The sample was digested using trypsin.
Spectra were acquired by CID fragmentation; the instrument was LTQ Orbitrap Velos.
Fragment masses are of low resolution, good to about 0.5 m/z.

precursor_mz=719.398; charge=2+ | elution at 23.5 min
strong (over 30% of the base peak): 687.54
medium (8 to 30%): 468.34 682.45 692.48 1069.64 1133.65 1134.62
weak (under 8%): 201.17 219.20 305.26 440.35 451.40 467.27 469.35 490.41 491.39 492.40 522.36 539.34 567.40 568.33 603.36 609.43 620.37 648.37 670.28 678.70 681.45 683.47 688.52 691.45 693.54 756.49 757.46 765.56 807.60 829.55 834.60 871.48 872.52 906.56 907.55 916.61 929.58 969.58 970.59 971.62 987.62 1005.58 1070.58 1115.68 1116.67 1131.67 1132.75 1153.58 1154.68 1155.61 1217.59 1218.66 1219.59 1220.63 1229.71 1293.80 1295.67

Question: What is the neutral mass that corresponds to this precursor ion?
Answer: 1436.781 Da, where the mass equals 2 times (m/z − 1.00728).

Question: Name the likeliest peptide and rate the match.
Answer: (itraq8)-YVDM(ox)SAK(itraq8)
Conf.: almost certain
Other candidates: none

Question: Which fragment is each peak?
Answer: 451.40 [y1]; 522.36 [y2]; 609.43 [y3]; 756.49 [y4]; 871.48 [y5]; 970.59 [y6]; 468.34 [b1]; 567.40 [b2]; 682.45 [b3]; 987.62 [b6]; 969.58 [b6-H2O]; 440.35 [a1]; 469.35 [b1 isotope]; 568.33 [b2 isotope]; 683.47 [b3 isotope]; 757.46 [y4 isotope]; 872.52 [y5 isotope]; 971.62 [y6 isotope]

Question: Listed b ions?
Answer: b1, b2, b3 and b6.

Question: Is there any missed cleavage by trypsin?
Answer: No.

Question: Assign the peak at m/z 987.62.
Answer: The signal at m/z 987.62 is annotated b6: the first 6 residues (YVDMSA), charge 1+.

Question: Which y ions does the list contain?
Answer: y1, y2, y3, y4, y5 and y6.